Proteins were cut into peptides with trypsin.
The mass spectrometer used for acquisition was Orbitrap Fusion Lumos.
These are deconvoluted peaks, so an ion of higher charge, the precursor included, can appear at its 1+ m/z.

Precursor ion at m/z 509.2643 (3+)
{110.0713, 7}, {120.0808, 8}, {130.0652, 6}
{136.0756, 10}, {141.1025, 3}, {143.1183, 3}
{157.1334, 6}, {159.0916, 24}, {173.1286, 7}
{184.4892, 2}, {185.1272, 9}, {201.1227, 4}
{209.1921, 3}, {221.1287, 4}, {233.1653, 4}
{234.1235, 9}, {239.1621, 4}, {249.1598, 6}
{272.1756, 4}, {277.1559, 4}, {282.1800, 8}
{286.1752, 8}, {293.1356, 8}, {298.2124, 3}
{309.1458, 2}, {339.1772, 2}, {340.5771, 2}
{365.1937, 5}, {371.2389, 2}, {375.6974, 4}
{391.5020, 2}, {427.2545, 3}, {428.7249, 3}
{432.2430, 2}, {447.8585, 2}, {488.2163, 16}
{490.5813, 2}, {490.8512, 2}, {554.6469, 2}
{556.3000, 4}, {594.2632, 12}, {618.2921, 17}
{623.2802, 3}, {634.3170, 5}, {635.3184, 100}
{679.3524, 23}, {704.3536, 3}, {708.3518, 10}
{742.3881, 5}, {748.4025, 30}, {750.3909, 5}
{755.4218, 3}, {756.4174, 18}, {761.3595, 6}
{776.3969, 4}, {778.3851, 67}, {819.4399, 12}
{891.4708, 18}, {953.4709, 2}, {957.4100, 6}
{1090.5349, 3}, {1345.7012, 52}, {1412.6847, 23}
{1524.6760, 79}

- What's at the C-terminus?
  R (arginine).

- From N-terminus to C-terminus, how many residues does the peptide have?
  13 amino acid residues.

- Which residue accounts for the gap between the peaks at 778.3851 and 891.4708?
  Between the peaks lies a gap of 113.0857, matching leucine or isoleucine (L/I), for which the residue mass is 113.0841.

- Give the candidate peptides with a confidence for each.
  NLHGDGIALWYTR(+10.01) (99%)

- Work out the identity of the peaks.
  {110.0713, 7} imm(H), {120.0808, 8} unknown, {130.0652, 6} unknown
{136.0756, 10} imm(Y), {141.1025, 3} unknown, {143.1183, 3} unknown
{157.1334, 6} unknown, {159.0916, 24} imm(W), {173.1286, 7} unknown
{184.4892, 2} unknown, {185.1272, 9} y1, {201.1227, 4} unknown
{209.1921, 3} unknown, {221.1287, 4} unknown, {233.1653, 4} unknown
{234.1235, 9} unknown, {239.1621, 4} unknown, {249.1598, 6} unknown
{272.1756, 4} unknown, {277.1559, 4} unknown, {282.1800, 8} unknown
{286.1752, 8} y2, {293.1356, 8} unknown, {298.2124, 3} int. IAL
{309.1458, 2} unknown, {339.1772, 2} unknown, {340.5771, 2} unknown
{365.1937, 5} b3, {371.2389, 2} unknown, {375.6974, 4} unknown
{391.5020, 2} unknown, {427.2545, 3} unknown, {428.7249, 3} unknown
{432.2430, 2} unknown, {447.8585, 2} unknown, {488.2163, 16} unknown
{490.5813, 2} unknown, {490.8512, 2} unknown, {554.6469, 2} unknown
{556.3000, 4} unknown, {594.2632, 12} b6, {618.2921, 17} y4-NH3
{623.2802, 3} unknown, {634.3170, 5} unknown, {635.3184, 100} y4
{679.3524, 23} unknown, {704.3536, 3} unknown, {708.3518, 10} unknown
{742.3881, 5} unknown, {748.4025, 30} y5, {750.3909, 5} a8
{755.4218, 3} unknown, {756.4174, 18} unknown, {761.3595, 6} b8-NH3
{776.3969, 4} unknown, {778.3851, 67} b8, {819.4399, 12} y6
{891.4708, 18} b9, {953.4709, 2} unknown, {957.4100, 6} unknown
{1090.5349, 3} unknown, {1345.7012, 52} unknown, {1412.6847, 23} unknown
{1524.6760, 79} unknown

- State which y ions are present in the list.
  y1, y2, y4, y5 and y6.

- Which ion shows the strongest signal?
  The ion y4 gives the peak at m/z 635.3184; it corresponds to the last 4 residues (WYTR), charge 1+.

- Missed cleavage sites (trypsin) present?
  It has none.

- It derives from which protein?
  Vesicular integral-membrane protein VIP36 (LMAN2, Q12907), residues 127 to 139.